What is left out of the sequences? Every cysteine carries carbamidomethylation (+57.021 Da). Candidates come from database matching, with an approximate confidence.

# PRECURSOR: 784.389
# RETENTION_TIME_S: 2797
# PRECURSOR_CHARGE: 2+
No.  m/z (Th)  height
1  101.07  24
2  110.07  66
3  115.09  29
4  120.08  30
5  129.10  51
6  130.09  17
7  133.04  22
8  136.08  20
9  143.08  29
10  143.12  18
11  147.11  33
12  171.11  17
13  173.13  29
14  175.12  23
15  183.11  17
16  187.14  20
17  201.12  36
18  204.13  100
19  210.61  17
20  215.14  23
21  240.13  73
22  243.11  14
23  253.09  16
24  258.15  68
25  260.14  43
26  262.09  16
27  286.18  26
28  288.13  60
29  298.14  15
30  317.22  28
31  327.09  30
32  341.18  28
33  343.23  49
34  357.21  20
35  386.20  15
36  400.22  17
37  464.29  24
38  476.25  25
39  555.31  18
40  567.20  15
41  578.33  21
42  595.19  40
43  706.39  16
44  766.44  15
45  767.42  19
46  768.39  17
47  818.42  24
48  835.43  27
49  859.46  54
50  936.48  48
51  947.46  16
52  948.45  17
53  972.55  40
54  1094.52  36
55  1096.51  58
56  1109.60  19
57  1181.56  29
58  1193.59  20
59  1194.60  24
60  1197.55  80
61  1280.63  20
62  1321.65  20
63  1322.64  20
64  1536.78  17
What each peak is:
147.11 y1 +K
204.13 y2 +G
317.22 y3 +I
464.29 y4 +F
578.33 y5 +N
706.39 y6 +Q
835.43 y7 +E
936.48 y8 +T
1096.51 y9 +C
1197.55 y10 +T
201.12 b2 +LS
258.15 b3 +G
129.10 y1-H2O
130.09 y1-NH3
183.11 b2-H2O
240.13 b3-H2O
173.13 a2
101.07 imm. Q
120.08 imm. F
133.04 imm. C(cam)
Interpretation: LSGLTCTEQNFIGK [90%]
Formula: C67H110N18O23S | Matched intensity: 42% | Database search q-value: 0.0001 | Precursor neutral mass: 1566.763 Da

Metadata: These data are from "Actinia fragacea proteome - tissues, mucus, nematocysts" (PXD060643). The sample is from Actinia fragacea. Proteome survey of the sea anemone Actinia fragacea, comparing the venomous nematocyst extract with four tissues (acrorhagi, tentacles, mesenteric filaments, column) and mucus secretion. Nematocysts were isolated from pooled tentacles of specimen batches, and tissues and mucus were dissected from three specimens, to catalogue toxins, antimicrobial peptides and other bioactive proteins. Experimental condition: extract: SDT buffer protein extract, trypsin digest. Digestion enzyme: trypsin. Instrument used: Q Exactive HF. Fragmentation used: HCD.